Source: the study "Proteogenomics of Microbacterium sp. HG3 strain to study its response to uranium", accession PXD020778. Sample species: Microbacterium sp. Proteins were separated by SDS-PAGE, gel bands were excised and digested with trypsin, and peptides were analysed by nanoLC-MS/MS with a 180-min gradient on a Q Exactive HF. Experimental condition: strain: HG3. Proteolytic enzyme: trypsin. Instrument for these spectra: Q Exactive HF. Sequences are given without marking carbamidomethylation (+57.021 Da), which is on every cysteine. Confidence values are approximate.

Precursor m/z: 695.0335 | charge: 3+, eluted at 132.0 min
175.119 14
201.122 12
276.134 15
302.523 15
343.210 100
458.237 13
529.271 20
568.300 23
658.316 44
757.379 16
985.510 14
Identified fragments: 175.119 y1+ +R, 343.210 y3+ +PA, 458.237 y4+ +D, 529.271 y5+ +A, 658.316 y6+ +E, 757.379 y7+ +V, 276.134 b3+ +AGF, 985.510 b9+, 568.300 int(PEILD)
ID: AGFIWAPEILDIVEADPAR
Match confidence: probable
Mods: none | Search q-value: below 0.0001